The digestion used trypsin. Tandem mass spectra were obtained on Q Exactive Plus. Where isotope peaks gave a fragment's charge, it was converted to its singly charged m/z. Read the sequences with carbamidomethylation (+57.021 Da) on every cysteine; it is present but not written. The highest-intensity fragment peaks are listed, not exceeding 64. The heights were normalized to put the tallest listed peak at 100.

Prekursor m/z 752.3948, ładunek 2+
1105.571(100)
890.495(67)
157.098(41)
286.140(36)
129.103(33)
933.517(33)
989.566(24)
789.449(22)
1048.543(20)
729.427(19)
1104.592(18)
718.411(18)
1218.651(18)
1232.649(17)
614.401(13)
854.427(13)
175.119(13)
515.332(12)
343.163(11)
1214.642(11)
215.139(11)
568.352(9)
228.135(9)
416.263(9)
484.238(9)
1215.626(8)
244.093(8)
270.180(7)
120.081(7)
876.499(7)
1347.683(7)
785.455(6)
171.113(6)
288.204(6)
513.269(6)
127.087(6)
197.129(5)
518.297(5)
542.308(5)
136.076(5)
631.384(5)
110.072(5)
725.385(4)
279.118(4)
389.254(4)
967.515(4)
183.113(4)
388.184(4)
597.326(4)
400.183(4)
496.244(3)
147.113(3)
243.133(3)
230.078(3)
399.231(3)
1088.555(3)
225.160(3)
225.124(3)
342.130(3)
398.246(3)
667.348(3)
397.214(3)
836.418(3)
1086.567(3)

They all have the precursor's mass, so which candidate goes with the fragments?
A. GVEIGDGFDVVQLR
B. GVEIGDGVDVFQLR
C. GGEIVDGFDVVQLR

The answer is A. The b and y ions that match come to 14 for A, 12 for B and 10 for C.

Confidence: confident
Fragment ions:
  175.119 y1+ +R
  288.204 y2+ +L
  416.263 y3+ +Q
  515.332 y4+ +V
  614.401 y5+ +V
  729.427 y6+ +D
  876.499 y7+ +F
  933.517 y8+ +G
  1048.543 y9+ +D
  1105.571 y10+ +G
  1218.651 y11+ +I
  1347.683 y12+ +E
  157.098 b2+ +GV
  286.140 b3+ +E
  129.103 a2+
  171.113 int. IG
  215.139 int. EI-CO
  225.124 int. EI-H2O
  228.135 int. VQ
  230.078 int. GDG
  243.133 int. EI
  343.163 int. IGDG
  120.081 imm. F